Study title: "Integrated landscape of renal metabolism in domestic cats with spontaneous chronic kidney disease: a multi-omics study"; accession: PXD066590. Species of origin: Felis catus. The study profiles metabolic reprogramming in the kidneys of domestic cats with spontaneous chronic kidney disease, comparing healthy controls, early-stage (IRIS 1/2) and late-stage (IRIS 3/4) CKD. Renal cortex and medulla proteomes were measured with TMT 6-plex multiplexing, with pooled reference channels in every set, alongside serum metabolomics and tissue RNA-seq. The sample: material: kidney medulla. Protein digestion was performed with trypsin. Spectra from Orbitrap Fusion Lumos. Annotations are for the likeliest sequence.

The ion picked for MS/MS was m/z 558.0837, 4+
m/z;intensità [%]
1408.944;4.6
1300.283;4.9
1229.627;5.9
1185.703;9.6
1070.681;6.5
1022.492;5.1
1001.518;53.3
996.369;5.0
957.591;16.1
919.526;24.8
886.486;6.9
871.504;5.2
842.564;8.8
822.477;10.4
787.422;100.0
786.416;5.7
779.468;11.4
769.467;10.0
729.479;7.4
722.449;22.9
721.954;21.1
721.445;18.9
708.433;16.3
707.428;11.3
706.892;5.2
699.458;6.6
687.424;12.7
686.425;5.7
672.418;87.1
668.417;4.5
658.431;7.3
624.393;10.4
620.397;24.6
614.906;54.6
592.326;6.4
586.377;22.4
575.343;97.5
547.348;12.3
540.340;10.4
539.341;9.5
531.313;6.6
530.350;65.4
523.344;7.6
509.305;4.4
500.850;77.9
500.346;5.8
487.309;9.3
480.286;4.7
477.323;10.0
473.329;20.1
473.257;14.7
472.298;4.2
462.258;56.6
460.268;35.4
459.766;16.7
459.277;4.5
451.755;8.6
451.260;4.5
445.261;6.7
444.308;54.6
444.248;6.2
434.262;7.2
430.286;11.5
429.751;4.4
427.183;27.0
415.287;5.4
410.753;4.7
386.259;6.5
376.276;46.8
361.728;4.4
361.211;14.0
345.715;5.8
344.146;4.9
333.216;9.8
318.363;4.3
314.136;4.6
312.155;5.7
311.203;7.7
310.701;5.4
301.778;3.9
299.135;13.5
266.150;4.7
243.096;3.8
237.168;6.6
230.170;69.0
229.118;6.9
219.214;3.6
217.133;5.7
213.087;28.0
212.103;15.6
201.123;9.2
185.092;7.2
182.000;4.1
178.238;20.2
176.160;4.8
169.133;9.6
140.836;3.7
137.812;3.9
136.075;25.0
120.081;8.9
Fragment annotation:
185.092: internal-PD-CO
201.123: internal-DL-CO
213.087: internal-PD
229.118: internal-DL
230.170: whole tag
237.168: y2++
312.155: internal-PDV
333.216: a1
344.146: internal-DLD
361.211: b1
376.276: y1
415.287: internal-K[TMT6plex]G
427.183: internal-PDVD
434.262: a2
444.248: b2-H2O
444.308: y4++
462.258: b2
473.329: y2
500.850: y5++
530.350: y3
547.348: a3
575.343: b3
586.377: internal-DLK[TMT6plex]
614.906: y7++
672.418: y8++
699.458: internal-LDLK[TMT6plex]
721.954: y9++
779.468: y10++
787.422: b5
886.486: b6
1001.518: b7
1229.627: b9
What it could be:
1. [TMT6plex]-MTLPDVDLDLK[TMT6plex]GPK[TMT6plex] | firm
Modified residues: a TMT 6/10/11-plex tag on the N-terminus, a TMT 6/10/11-plex tag on K11 and a TMT 6/10/11-plex tag on K14
Theoretical neutral mass: 2228.3059 Da
Precursor error: -0.1 ppm
Backbone bonds with an ion: 12 of 13
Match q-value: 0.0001
Protein match: AHNAK nucleoprotein (AHNAK, A0ABI8ARF9)
Neutral mass: 2228.306 Da
Order taken from the database: L8-D9